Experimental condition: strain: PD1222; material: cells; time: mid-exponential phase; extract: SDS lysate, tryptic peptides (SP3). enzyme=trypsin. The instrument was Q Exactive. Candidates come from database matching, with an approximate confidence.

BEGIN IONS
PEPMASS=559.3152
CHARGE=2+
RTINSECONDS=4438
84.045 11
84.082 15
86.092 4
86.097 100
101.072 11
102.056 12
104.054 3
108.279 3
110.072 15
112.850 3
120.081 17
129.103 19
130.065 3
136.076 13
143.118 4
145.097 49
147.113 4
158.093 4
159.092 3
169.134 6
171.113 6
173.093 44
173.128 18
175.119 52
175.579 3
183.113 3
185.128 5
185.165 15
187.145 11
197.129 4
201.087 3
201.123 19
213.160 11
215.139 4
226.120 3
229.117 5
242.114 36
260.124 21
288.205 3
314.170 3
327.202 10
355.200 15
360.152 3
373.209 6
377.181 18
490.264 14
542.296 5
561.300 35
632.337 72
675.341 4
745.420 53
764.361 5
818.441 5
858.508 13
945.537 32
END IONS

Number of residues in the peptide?
It has 11 residues.

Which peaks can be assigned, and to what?
ion	m/z
y1	175.12
y3	377.18
y4	490.26
y5	561.30
y6	632.34
y7	745.42
y8	858.51
y9	945.54
b2	173.09
b3	260.12
b4	373.21
y1-NH3	158.09
y3-NH3	360.15
b3-H2O	242.11
b4-H2O	355.20
a2	145.10
int(SL-CO)	173.13
int(SL-H2O)	183.11
int(LA)	185.13
int(SL)	201.12
L/I immonium	86.10

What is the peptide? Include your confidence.
TASLLAAISDR
Confidence: 99%

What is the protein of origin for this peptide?
Porphobilinogen deaminase (hemC, A1B853), residues 219 to 229.

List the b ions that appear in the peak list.
b2, b3 and b4.

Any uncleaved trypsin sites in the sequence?
Zero missed sites.